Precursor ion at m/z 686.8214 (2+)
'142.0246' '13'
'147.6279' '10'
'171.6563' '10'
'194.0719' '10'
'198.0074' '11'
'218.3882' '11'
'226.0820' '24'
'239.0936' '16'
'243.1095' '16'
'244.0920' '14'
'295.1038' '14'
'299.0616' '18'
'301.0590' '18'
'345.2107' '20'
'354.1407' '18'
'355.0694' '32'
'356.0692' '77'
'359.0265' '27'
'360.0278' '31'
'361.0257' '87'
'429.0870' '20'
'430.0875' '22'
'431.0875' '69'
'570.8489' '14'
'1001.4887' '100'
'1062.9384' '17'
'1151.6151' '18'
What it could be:
1) ENQPENSQTPTK (90%)
Chemical formula: C55H89N17O24; Error: +1.2 ppm; Source protein: Cell division cycle protein 20 homolog (CDC20, Q12834); Location: 98-109; Species: Homo sapiens; Precursor neutral mass: 1371.628 Da
Fragment matches: {"226.0820": "b2-H2O", "244.0920": "b2", "345.2107": "y3", "354.1407": "b3-H2O", "1001.4887": "y9"}

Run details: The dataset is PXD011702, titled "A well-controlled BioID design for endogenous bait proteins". The biological source of the sample is Homo sapiens. Sample conditions: strain: HCT116; material: cells; treatment: doxorubicin and biotin; dose: doxorubicin 1 µM; biotin 50 µM; time: 24 h; medium: McCoy's 5A with dialyzed FBS; extract: streptavidin enrichment of biotinylated proteins. Cleaved with trypsin. Instrument used: Q Exactive. Fragment m/z values are singly charged equivalents where a charge could be assigned, and as recorded otherwise.